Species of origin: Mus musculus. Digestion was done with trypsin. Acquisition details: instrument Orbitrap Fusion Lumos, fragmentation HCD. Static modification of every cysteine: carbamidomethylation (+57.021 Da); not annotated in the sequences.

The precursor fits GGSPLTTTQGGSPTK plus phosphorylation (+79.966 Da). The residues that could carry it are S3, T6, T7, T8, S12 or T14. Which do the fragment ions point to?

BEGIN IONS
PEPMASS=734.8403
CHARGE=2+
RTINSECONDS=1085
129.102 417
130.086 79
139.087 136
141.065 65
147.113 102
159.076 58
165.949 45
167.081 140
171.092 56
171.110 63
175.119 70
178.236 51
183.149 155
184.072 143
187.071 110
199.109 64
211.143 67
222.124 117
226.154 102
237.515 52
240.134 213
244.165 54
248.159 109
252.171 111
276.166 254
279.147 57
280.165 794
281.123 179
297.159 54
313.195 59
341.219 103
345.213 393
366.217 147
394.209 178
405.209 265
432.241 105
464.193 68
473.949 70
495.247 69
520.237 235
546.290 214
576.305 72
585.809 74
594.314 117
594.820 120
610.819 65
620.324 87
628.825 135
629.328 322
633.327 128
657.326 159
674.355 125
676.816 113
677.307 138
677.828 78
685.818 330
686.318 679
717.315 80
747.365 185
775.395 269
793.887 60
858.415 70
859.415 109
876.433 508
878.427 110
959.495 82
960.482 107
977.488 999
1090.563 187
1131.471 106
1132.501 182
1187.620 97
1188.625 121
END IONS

y_12(2+) at 594.314, y_10 at 977.488 and y_11 at 1090.563 can be explained by S3 but not by T6. The ions y_9 at 876.433, y_10 at 977.488 and y_11 at 1090.563 fit S3 and not T7. S3 accounts for y_8 at 775.395, y_9 at 876.433 and y_10 at 977.488, which T8 cannot do. The site is S3, that is, GGS[Phospho]PLTTTQGGSPTK.

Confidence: 99%
Fragment assignments: {"y_1-H2O": 129.102, "y_1-NH3": 130.086, "y_1": 147.113, "b_3-H3PO4": 184.072, "y_2": 248.159, "b_4-H3PO4": 281.123, "y_3": 345.213, "b_5-H3PO4": 394.209, "y_4": 432.241, "b_6-H3PO4": 495.247, "y_6": 546.290, "y_12-NH3(2+)": 585.809, "y_12(2+)": 594.314, "y_12(2+) 13C": 594.820, "y_13-H3PO4(2+)": 628.825, "y_7-NH3": 657.326, "y_7": 674.355, "y_13(2+)": 677.828, "y_8": 775.395, "y_9-H2O": 858.415, "y_9-NH3": 859.415, "y_9": 876.433, "y_10-H2O": 959.495, "y_10-NH3": 960.482, "y_10": 977.488, "y_11": 1090.563, "y_12": 1187.620, "y_12 13C": 1188.625}